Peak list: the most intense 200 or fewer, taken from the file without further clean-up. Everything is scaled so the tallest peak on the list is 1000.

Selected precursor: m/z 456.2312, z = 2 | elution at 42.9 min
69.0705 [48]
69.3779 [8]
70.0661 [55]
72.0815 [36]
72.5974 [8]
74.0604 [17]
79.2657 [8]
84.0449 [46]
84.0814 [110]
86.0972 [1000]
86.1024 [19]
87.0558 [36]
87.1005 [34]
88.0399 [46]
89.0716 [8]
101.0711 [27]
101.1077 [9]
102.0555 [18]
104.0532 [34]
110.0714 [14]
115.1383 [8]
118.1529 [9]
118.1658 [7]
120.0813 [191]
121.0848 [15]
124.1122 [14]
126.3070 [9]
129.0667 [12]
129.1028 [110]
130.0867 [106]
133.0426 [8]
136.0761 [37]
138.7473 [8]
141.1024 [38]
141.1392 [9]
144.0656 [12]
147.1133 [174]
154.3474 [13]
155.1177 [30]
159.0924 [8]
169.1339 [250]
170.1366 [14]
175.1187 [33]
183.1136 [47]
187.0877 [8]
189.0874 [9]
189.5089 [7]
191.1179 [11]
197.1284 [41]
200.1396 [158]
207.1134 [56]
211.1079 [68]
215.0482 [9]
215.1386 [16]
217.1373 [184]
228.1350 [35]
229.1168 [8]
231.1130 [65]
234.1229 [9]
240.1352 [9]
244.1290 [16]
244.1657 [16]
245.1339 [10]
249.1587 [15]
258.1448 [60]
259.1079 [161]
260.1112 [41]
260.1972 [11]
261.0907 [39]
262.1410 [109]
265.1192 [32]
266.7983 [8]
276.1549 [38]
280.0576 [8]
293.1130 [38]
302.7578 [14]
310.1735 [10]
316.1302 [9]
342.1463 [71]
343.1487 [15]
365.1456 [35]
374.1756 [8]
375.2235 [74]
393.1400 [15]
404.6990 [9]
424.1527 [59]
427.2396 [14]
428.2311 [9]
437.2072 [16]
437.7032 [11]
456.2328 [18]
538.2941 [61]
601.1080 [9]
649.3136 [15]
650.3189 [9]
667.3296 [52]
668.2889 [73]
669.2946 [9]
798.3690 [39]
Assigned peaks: 147.1133 [y1 +K], 262.1410 [y2 +D], 375.2235 [y3 +L], 538.2941 [y4 +Y], 667.3296 [y5 +E], 798.3690 [y6 +M], 374.1756 [b3 +IME], 129.1028 [y1-H2O], 130.0867 [y1-NH3], 244.1290 [y2-H2O], 649.3136 [y5-H2O], 217.1373 [a2], 456.2328 [precursor 2+], 229.1168 [internal LD], 261.0907 [internal ME], 265.1192 [internal EY-CO], 293.1130 [internal EY], 424.1527 [internal MEY], 84.0449 [immonium E-H2O], 84.0814 [immonium K-NH3], 86.0972 [immonium L/I], 88.0399 [immonium D], 101.1077 [immonium K], 102.0555 [immonium E], 104.0532 [immonium M], 136.0761 [immonium Y], 87.1005 [immonium L/I M+1], 650.3189 [y5-H2O M+1]
First choice: IMEYLDK (high, 99%)
PTMs: none; Calculated mass: 910.4470 Da; Share of listed intensity explained: 53%; Cleavages seen: 6 of 6; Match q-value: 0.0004; Order taken from the database: none

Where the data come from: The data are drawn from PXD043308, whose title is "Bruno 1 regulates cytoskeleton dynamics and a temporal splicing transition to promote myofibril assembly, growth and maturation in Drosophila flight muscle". The biological material was derived from Drosophila melanogaster. Sample conditions: material: flight muscle. The protease used was trypsin. Spectra were recorded on Q Exactive HF using HCD fragmentation.